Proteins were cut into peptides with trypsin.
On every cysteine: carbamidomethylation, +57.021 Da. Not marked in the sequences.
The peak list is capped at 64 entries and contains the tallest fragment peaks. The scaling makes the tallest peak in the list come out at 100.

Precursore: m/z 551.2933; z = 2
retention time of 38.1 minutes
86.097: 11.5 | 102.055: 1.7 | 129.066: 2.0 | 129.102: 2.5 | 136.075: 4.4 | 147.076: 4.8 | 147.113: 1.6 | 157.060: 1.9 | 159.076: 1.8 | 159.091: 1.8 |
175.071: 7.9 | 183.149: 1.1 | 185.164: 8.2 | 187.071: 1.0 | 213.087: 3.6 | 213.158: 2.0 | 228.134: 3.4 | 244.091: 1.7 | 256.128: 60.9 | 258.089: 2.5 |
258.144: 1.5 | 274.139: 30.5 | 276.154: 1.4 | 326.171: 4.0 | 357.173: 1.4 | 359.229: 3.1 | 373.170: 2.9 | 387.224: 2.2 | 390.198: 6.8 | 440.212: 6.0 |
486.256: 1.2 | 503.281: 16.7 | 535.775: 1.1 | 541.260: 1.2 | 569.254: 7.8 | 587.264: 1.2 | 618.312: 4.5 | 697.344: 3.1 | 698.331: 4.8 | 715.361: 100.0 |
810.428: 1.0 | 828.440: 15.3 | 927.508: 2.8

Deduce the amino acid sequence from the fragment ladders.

The uncharged mass of the precursor at m/z 551.2933 (2+) is 1100.572 Da.

The y series goes from the C-terminus, and its starting value is water plus a proton (19.018):
y1 147.113: +128.095 = K
y2 276.154: +129.041 = E
y3 390.198: +114.044 = N
y4 503.281: +113.083 = L/I
y5 618.312: +115.031 = D
y6 715.361: +97.049 = P
y7 828.440: +113.079 = L/I
y8 927.508: +99.068 = V
Going from the last y ion to the whole peptide (MH+): 174.07 = possibly S + S

Start at 1.007 (a proton) and follow the b series from the N-terminus:
b2 175.071: +174.064 = possibly S + S
b3 274.139: +99.068 = V
b4 387.224: +113.085 = L/I

Reading, N- to C-terminus: (174.064 Da)VLPDLNEK (unresolved stretches are given as masses). Any L could be I.

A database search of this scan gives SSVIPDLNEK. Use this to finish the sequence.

SS weighs 174.064, for the gap of 174.064.
Whole peptide: calculated 1100.571 Da, measured 1100.572.

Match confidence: 99%
Fragment assignments: 147.113 y1, 276.154 y2, 390.198 y3, 503.281 y4, 618.312 y5, 715.361 y6, 828.440 y7, 927.508 y8, 175.071 b2, 274.139 b3, 387.224 b4, 129.102 y1-H2O, 258.144 y2-H2O, 373.170 y3-NH3, 486.256 y4-NH3, 697.344 y6-H2O, 698.331 y6-NH3, 810.428 y7-H2O, 157.060 b2-H2O, 256.128 b3-H2O, 147.076 a2, 359.229 a4, 185.164 internal VI-CO, 213.087 internal PD, 213.158 internal VI, 228.134 internal LN, 244.091 internal NE, 326.171 internal IPD, 357.173 internal LNE, 440.212 internal PDLN, 569.254 internal PDLNE, 86.097 L/I immonium, 102.055 E immonium